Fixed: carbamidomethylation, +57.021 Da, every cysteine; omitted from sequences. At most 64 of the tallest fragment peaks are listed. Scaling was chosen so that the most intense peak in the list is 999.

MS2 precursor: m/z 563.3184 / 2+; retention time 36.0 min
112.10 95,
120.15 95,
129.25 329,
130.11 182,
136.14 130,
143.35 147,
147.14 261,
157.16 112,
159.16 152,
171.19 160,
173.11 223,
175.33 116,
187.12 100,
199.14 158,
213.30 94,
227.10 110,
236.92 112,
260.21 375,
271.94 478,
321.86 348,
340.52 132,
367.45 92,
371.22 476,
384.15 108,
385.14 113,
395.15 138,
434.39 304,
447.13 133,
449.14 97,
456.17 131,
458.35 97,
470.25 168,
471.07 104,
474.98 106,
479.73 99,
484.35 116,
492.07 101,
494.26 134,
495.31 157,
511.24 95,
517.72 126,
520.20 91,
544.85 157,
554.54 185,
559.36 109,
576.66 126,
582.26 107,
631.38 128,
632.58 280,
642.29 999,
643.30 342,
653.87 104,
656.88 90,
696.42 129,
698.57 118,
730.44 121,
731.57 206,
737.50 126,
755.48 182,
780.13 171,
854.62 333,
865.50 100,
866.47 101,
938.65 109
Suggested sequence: TAVVIPPSGER, probability 98%
Formula: C49H84N14O16
Share of listed intensity explained: 34%
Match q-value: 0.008
Stretches of unproven order: T1-A2, P6-R11
Peak identities:
  642.29 y6
  271.94 b3
  371.22 b4
  321.86 y6²⁺
  643.30 y6+i
  854.62 y8
  173.11 b2
  554.54 precursor-H2O²⁺
  755.48 y7
  484.35 b5
  157.16 y1-H2O

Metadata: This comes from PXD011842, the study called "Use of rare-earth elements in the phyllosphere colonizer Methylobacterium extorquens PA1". Sample organism: Methylorubrum extorquens PA1. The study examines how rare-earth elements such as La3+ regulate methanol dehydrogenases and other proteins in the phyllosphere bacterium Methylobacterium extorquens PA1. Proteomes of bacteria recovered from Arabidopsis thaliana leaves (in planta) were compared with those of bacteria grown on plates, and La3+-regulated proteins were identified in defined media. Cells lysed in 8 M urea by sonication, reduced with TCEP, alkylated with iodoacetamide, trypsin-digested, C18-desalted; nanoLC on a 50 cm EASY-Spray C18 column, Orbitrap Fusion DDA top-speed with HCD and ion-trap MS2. enzyme=trypsin. The instrument in this experiment was Orbitrap Fusion; ions were fragmented by HCD. Low-resolution MS/MS; allow 0.5 m/z on fragment masses.